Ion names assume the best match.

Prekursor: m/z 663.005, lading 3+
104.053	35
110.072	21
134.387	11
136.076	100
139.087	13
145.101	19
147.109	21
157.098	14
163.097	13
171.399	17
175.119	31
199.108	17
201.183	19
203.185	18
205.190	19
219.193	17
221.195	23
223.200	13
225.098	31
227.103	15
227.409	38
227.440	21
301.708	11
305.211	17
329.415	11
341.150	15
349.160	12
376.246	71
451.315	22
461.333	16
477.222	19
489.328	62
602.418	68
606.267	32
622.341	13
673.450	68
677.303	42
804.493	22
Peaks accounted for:
m/z 175.119: y1 +R
m/z 349.160: y2 +C(pam)
m/z 477.222: y3 +Q
m/z 606.267: y4 +E
m/z 677.303: y5 +A
m/z 376.246: b1 +(itraq8)-A
m/z 489.328: b2 +L
m/z 602.418: b3 +L
m/z 673.450: b4 +A
m/z 804.493: b5 +M
m/z 461.333: a2
m/z 104.053: imm(M)
m/z 136.076: imm(Y)
m/z 305.211: tag ion
Matches:
- (itraq8)-ALLAMYTNQAEQC(pam)R, fairly confident, 90%
PTMs: an iTRAQ 8-plex tag on the N-terminus and propionamide on C13; Explained intensity: 58%; Cleavages seen: 10 of 13; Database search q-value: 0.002; From protein: Signal recognition particle subunit SRP72 (SRP72, A0A452FIK2); Observed mass: 1985.993 Da; Residues whose order the peaks leave open: Y6-Q9

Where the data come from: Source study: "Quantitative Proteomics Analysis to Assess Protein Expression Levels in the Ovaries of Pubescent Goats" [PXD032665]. The sample was sourced from Capra hircus. Recorded for this sample: strain: Anhui white goat; material: ovary; itraq mix: prepubertal and pubertal ovaries. Protein cleavage by trypsin. Mass spectrometer: Q Exactive HF.